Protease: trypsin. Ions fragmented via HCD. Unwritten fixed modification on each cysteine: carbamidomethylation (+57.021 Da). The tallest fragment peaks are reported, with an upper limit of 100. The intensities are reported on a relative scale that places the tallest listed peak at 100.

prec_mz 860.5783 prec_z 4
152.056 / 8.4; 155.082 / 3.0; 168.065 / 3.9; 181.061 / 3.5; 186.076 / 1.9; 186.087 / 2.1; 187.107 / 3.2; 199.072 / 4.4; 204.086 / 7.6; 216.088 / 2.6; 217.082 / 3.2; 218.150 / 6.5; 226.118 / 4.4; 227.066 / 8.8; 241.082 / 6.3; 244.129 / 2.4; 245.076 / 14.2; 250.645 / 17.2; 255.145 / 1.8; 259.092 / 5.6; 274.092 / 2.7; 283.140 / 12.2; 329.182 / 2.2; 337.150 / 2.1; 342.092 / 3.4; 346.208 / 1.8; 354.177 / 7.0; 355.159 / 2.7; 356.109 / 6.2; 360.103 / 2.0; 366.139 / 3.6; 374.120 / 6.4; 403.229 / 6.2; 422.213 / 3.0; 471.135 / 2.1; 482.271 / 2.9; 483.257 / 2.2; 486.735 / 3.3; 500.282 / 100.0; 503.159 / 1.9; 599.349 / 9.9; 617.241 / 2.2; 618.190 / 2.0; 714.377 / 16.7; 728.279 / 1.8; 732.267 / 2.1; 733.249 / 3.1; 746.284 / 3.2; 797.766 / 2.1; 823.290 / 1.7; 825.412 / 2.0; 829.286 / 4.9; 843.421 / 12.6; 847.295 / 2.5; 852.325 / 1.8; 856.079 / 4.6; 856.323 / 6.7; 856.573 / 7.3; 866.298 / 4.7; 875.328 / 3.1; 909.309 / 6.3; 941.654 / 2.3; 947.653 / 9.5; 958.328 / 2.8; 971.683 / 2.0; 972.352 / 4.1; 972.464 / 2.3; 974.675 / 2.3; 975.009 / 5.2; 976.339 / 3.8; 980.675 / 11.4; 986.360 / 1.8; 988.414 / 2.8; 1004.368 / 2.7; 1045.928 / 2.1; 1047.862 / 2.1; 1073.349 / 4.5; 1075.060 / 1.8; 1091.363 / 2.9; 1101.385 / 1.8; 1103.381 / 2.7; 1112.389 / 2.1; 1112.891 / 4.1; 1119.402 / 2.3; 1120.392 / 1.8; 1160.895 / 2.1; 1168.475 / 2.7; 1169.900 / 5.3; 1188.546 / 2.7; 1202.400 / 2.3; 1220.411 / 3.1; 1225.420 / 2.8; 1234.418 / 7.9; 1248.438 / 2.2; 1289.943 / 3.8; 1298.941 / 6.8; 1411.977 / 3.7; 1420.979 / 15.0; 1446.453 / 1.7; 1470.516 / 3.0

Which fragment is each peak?
218.150,y2 +AK
346.208,y3 +Q
403.229,y4 +G
500.282,y5 +P
250.645,y5^2
599.349,y6 +V
714.377,y7 +D
843.421,y8 +E
422.213,y8^2
972.464,y9 +E
486.735,y9^2
988.414,y17^2
1045.928,y18^2 +D
245.076,b2 +ED
360.103,b3 +D
732.267,b6 +EDK
847.295,b7 +D
976.339,b8 +E
1091.363,b9 +D
1220.411,b10 +E
1047.862,b17^2
1112.389,b18^2 +E
1169.900,b19^2 +D
1234.418,b20^2 +E
823.290,b20^3
1298.941,b21^2 +E
866.298,b21^3
909.309,b22^3 +E
1420.979,b23^2 +D
947.653,b23^3
1470.516,b24^2 +V
980.675,b24^3
329.182,y3-NH3
483.257,y5-NH3
825.412,y8-H2O
227.066,b2-H2O
342.092,b3-H2O
471.135,b4-H2O
829.286,b7-H2O
958.328,b8-H2O
1073.349,b9-H2O
1202.400,b10-H2O
1446.453,b12-H2O
1103.381,b18-H2O^2
1160.895,b19-H2O^2
1225.420,b20-H2O^2
1289.943,b21-H2O^2
1411.977,b23-H2O^2
217.082,a2
856.079,parent-H2O^4
856.323,parent-NH3^4
155.082,int. PG
186.087,int. GQ
241.082,int. EE-H2O
244.129,int. DK
259.092,int. EE
283.140,int. PGQ
354.177,int. PGQA
356.109,int. EDE-H2O
374.120,int. EDE
503.159,int. EDEE
856.573,parent-NH3^4+i
1112.891,b18^2+i

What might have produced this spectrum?
EDDEDKDEDEEDEEDKEEDEEEDVPGQAK
How sure: 0.99

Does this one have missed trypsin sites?
missed=2; after K6 and K16.